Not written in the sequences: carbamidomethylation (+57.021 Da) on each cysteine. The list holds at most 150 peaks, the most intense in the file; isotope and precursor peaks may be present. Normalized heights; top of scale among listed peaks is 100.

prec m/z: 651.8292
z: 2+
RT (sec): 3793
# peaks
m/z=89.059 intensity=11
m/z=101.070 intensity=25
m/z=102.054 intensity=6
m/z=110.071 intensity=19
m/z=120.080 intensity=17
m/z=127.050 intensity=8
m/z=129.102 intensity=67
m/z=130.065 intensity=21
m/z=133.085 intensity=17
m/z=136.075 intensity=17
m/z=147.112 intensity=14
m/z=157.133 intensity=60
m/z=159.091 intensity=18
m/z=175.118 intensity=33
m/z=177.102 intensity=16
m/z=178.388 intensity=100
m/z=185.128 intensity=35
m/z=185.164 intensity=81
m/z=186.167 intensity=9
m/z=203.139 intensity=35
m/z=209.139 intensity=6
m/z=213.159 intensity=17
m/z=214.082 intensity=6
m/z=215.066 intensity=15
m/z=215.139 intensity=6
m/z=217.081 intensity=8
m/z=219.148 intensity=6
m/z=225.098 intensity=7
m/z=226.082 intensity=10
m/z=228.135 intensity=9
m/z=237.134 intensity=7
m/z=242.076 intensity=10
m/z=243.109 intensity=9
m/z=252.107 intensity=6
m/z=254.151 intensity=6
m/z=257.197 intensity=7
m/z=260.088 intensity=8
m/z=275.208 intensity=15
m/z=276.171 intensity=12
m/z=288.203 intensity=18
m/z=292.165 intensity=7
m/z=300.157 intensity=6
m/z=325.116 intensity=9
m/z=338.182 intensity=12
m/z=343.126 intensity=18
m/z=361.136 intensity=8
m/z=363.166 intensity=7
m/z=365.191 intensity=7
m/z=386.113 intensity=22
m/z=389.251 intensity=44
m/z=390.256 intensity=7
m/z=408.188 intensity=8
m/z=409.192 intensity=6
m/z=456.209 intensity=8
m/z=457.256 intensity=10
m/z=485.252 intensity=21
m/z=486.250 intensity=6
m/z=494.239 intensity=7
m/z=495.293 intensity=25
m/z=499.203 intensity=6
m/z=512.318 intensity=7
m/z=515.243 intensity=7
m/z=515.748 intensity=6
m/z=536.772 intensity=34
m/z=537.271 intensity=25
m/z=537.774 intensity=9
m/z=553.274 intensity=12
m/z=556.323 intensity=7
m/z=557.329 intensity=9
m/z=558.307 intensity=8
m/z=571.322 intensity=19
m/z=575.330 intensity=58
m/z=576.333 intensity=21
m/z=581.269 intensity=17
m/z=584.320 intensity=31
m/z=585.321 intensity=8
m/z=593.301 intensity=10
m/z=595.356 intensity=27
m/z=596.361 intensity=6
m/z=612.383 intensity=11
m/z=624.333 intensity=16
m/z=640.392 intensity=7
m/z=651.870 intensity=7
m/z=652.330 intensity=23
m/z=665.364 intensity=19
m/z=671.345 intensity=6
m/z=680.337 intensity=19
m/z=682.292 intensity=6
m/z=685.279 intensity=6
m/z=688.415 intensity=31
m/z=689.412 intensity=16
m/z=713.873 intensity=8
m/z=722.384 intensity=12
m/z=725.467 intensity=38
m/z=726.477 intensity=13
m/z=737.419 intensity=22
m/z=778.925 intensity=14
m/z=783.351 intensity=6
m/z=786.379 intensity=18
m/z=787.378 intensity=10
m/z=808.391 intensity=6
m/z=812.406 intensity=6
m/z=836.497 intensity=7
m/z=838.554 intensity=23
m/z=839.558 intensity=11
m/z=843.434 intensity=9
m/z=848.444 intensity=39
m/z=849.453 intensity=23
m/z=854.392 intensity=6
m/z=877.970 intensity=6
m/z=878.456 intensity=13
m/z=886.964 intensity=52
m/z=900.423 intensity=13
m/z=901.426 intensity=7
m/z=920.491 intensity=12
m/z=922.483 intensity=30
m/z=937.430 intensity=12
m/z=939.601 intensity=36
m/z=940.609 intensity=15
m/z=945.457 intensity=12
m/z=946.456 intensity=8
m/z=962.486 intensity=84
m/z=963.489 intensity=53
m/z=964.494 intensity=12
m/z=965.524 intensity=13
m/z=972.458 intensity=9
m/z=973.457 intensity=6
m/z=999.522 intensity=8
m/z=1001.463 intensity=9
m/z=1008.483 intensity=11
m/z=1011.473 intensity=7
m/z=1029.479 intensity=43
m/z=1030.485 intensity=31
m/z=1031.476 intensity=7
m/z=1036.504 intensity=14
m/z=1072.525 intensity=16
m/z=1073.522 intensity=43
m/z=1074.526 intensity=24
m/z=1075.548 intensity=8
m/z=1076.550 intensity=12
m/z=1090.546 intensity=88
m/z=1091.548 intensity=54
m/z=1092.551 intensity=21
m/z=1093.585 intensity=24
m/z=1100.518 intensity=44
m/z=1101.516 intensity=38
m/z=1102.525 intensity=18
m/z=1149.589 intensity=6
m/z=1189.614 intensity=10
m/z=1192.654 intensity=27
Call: FVTHVSDWGALA
Assignment confidence: likely, 80%
Explained peaks: y2 = 203.14, b4 = 485.25, b5 = 584.32, b6 = 671.35, b7 = 786.38, b8 = 972.46, b9 = 1029.48, b9 2+ = 515.24, b10 = 1100.52, y2-H2O = 185.13, b9-H2O = 1011.47, a2 = 219.15, a4 = 457.26, a5 = 556.32, a10 = 1072.53, imm H = 110.07, imm F = 120.08, imm W = 159.09, b9 2+ iso1 = 515.75, b5 iso1 = 585.32, b7 iso1 = 787.38, b8 iso1 = 973.46, b9 iso1 = 1030.49, b10 iso1 = 1101.52, b10 iso2 = 1102.53

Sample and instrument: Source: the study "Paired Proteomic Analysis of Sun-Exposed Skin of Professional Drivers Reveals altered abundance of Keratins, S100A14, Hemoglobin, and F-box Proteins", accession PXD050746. Sampled organism(s): Homo sapiens. The proteins had been digested by trypsin. Instrument used: Orbitrap Fusion Lumos. Fragmentation used: HCD.